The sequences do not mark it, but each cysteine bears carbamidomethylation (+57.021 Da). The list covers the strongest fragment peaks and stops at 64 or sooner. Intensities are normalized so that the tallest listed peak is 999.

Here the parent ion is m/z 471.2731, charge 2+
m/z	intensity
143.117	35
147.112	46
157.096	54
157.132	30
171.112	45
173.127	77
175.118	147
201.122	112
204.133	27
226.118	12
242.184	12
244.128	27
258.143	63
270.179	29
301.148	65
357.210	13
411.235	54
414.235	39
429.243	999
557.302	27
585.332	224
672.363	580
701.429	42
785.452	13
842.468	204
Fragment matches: {"int GI-CO": 143.117, "y1": 147.112, "b2": 157.096, "int GI": 171.112, "int IS-CO": 173.127, "int IS": 201.122, "y2": 204.133, "int PGA": 226.118, "a3": 242.184, "int SGV": 244.128, "y3-NH3": 258.143, "b3": 270.179, "b4": 357.210, "b5": 414.235, "y5": 429.243, "y7": 585.332, "y8": 672.363, "y9": 785.452, "y10": 842.468}
Assignment: VGISGVPGAGK (confidence 99%)
Chemical formula: C41H72N12O13; Theoretical neutral mass: 940.5342 Da; Precursor mass error: -2.7 ppm; Intensity explained: 88%; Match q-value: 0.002; Observed mass: 940.532 Da; Residues whose order the peaks leave open: P7-A9

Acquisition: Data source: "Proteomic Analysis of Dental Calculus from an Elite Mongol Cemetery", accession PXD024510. Recorded for this sample: organism: Homo sapiens; material: dental calculus (archaeological); extract: SP3 protein extraction, trypsin digest. Digestion of the proteins employed trypsin. Tandem mass spectra were obtained on Q Exactive.